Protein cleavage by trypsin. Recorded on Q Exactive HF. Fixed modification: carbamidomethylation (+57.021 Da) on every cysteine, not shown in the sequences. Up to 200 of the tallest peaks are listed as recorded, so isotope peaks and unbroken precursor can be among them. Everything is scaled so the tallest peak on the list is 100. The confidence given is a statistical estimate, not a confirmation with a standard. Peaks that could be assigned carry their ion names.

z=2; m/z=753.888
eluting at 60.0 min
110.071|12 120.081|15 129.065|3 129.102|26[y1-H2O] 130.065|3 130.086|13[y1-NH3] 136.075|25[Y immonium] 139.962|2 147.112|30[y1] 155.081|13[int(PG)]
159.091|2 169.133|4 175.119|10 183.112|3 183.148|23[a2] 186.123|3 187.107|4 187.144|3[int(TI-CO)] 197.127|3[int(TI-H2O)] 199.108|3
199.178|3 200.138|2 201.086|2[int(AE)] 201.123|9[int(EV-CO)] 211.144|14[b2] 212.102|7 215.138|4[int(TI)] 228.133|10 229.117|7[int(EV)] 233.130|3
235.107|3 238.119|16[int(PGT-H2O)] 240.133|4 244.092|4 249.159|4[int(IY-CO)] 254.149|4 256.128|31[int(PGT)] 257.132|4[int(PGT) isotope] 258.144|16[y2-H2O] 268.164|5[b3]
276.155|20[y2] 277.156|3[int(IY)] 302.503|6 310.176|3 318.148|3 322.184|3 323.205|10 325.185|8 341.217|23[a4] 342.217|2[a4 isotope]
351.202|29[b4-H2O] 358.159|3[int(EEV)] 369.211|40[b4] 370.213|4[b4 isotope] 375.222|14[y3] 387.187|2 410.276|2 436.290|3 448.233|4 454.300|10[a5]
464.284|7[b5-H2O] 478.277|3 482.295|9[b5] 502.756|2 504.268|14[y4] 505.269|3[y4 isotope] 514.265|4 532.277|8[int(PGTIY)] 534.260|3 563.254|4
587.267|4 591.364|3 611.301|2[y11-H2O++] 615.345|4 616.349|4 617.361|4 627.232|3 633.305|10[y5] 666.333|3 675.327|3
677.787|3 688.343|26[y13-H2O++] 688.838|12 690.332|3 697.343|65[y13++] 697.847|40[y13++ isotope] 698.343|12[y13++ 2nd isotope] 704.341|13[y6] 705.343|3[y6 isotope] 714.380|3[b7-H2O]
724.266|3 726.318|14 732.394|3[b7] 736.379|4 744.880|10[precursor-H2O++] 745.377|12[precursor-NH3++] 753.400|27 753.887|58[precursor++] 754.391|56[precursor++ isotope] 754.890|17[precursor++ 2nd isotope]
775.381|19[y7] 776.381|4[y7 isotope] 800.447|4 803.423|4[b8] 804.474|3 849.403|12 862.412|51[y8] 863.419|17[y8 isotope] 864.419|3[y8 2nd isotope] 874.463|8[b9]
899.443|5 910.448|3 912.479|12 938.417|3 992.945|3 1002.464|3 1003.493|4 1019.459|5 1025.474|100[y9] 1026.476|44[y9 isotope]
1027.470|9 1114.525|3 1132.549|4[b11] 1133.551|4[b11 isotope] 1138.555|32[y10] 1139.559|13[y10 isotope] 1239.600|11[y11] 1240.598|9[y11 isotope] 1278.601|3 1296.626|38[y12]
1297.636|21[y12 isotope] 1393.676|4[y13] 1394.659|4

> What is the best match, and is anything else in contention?
LPGTIYSAAEEVEK [very strong]

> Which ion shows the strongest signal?
The identity of the m/z 1025.474 peak is y9: the last 9 residues (YSAAEEVEK), charge 1+.

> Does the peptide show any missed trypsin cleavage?
None were missed.